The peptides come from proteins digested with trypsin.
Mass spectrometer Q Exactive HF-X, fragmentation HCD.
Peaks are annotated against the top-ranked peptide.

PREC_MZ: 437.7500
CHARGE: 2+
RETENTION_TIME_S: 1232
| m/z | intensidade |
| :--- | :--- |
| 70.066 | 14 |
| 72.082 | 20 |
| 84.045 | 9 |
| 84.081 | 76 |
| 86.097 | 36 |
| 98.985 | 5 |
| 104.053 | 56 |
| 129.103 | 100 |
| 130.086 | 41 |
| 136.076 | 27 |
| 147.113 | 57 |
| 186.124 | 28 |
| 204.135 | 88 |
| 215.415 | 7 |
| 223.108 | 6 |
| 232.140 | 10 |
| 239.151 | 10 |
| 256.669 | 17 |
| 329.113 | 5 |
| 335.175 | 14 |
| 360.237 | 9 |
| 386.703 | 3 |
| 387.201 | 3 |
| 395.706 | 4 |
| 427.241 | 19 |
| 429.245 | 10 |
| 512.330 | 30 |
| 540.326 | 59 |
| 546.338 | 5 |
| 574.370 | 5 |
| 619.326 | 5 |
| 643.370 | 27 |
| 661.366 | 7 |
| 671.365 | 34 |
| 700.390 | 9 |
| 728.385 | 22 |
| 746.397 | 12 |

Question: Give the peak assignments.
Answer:
129.103,y1-H2O
204.135,y2
84.081,immonium K-NH3
540.326,b5
147.113,y1
104.053,immonium M
130.086,y1-NH3
86.097,immonium L/I
671.365,b6
512.330,a5
186.124,y2-H2O
643.370,a6
728.385,b7
72.082,immonium V
427.241,b4
335.175,y3
239.151,b2-NH3
700.390,a7
619.326,y6

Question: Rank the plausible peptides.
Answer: VRGNLMGK
Probability: 0.99
Lower-ranked matches: -

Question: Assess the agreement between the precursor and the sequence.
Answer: With a calculated m/z of 437.7500, the error comes to 0.0 ppm.